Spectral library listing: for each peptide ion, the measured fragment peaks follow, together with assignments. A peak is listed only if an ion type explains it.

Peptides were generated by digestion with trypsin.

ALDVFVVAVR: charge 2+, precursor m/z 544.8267
- 120.081	1.000 [Imm-F]
- 690.428	0.453 [y6]
- 904.522	0.386 [y8]
- 157.133	0.363 [a2]
- 300.154	0.329 [b3]
- 185.128	0.187 [b2]
- 175.118	0.168 [y1]
- 789.497	0.131 [y7]
- 187.107	0.124 [internal DV-28]
- 444.291	0.115 [y4]
- 229.118	0.069 [internal LD]
- 345.223	0.066 [y3]
- 371.226	0.055 [a4]
- 201.123	0.046 [internal LD-28]
- 247.143	0.043 [internal VF]
- 158.092	0.038 [y1-17]
- 219.149	0.038 [internal VF-28]
- 143.118	0.038 [internal VA-28]
- 171.112	0.037 [internal VA]
- 417.247	0.034 [internal FVVA]
- 461.238	0.032 [internal DVFV]
- 362.170	0.031 [internal DVF]
- 215.102	0.029 [internal DV]
- 274.186	0.025 [y2]
- 399.221	0.022 [b4]
- 257.160	0.022 [y2-17]
- 328.198	0.021 [y3-17]
- 270.180	0.021 [internal VVA]
Probability: 0.99